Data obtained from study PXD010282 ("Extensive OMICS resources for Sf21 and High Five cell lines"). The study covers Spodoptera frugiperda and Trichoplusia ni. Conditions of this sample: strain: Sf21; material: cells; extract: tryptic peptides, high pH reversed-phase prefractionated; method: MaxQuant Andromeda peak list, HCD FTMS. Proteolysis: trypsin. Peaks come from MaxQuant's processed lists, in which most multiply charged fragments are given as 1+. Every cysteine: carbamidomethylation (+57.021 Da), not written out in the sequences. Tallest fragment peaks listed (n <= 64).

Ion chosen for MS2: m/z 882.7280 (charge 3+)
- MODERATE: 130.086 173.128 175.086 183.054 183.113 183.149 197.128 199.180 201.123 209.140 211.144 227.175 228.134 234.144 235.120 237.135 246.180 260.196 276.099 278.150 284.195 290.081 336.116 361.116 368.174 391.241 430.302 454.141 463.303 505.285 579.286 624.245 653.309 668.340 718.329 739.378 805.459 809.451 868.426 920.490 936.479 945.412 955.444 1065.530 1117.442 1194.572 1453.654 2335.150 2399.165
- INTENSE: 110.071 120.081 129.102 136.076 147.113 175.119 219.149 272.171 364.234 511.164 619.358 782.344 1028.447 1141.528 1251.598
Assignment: MVHN(+0.98)GIEYGDM(+15.99)QLICEAYNLMK (95%)
Mods: deamidation on N4 and oxidation on M11; Calculated monoisotopic mass: 2645.1634 Da; Precursor mass error: -0.5 ppm; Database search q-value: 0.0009; Order not fixed by the main ion series: M1-H3, N4-I6, G9-D10, M11-L13
Peak labels: 147.11 (y1+), 278.15 (y2+), 391.24 (y3+), 505.29 (y4+), 668.34 (y5+), 739.38 (y6+), 868.43 (y7+), 1028.45 (y8+), 1141.53 (y9+), 368.17 (b3+), 653.31 (b6+), 782.34 (b7+), 945.41 (b8+), 1117.44 (b10+), 129.10 (y1-H2O+), 130.09 (y1-NH3+), 624.25 (b11-NH3++), 336.12 (int YGD), 361.12 (int CEA), 110.07 (Imm-H), 136.08 (Imm-Y)